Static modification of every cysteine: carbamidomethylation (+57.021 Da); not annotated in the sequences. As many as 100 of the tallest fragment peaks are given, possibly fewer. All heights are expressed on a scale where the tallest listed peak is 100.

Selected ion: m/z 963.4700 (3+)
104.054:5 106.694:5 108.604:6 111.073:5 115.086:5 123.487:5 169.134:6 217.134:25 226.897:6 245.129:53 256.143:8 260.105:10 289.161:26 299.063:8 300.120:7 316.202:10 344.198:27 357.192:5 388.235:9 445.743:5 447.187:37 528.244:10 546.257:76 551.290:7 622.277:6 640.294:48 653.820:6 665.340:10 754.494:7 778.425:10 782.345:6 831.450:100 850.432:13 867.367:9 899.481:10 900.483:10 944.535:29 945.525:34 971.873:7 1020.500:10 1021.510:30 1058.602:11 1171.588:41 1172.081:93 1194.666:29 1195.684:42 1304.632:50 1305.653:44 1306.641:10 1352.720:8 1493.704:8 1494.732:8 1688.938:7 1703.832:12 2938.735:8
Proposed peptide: SDPFVPPAASSEPLSTPWNELNYVGGR picked at isotope +1 (0.90)
Theoretical neutral mass: 2886.3824 Da; Share of listed intensity explained: 40%; Backbone bonds with an ion: 10 of 26; Protein match: A-kinase anchor protein 8 (AKAP8, O43823); Protein's organism: Homo sapiens; Observed mass: 2887.388 Da (M+1 peak); Stretches of unproven order: S1-P3, P6-T16, P17-W18, N19-E20, G25-R27
Labelled peaks:
1172.081,y22(2+)+i
546.257,b5
1304.632,y11
1171.588,y22(2+)
447.187,b4
1021.510,y9
344.198,int PFV
289.161,y3
778.425,y7
528.244,b5-H2O
665.340,y6
388.235,y4
551.290,y5
300.120,b3

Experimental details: Species sampled: Homo sapiens. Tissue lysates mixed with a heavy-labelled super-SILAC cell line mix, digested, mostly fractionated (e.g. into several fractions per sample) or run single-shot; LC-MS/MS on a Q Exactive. Sample conditions: strain: MCF7; material: cell line. Proteolysis: trypsin. Ion dissociation was performed by HCD.